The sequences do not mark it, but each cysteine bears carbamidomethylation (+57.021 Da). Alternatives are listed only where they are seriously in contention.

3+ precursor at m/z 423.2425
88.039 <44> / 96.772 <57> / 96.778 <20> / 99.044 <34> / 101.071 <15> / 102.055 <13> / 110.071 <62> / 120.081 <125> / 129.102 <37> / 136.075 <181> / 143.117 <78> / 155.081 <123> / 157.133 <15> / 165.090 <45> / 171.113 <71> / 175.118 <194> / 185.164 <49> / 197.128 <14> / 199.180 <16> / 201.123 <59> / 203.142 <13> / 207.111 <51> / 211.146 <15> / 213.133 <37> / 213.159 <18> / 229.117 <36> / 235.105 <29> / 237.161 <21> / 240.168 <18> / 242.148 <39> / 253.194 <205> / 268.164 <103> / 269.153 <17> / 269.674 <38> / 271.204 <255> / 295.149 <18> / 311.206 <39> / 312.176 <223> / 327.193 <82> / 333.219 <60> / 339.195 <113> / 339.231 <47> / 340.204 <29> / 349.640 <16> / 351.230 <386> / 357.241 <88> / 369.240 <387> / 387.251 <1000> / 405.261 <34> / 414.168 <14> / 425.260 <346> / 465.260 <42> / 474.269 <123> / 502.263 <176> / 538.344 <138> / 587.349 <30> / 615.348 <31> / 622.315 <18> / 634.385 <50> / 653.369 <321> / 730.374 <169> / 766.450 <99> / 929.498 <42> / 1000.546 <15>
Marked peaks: y1 +R (175.118), y2 +H (312.176), y3 +I (425.260), y3^2+ (213.133), y4 +I (538.344), y4^2+ (269.674), y5 +D (653.369), y6 +L (766.450), y7^2+ +Y (465.260), y8 +A (1000.546), b2 +PG (155.081), b3 +L (268.164), b5 +AY (502.263), b6 +L (615.348), b7 +D (730.374), y2-NH3 (295.149), a3 (240.168), a5 (474.269), a6 (587.349), internal-GLA (242.148), immonium D (88.039), immonium H (110.071), immonium Y (136.075)
Hits:
1) PGLAYLDIIHR [0.99]
Elemental formula: C59H94N16O15
Mass error: -2.2 ppm
Share of listed intensity explained: 41%
Bonds covered: 9 of 10
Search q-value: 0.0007
Stretches of unproven order: P1-G2

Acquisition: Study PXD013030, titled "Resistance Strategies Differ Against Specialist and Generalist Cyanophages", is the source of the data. Experimental condition: organism: Synechococcus; treatment: cyanophage infection. The peptides result from digestion with trypsin. Instrument = Q Exactive; fragmentation = HCD.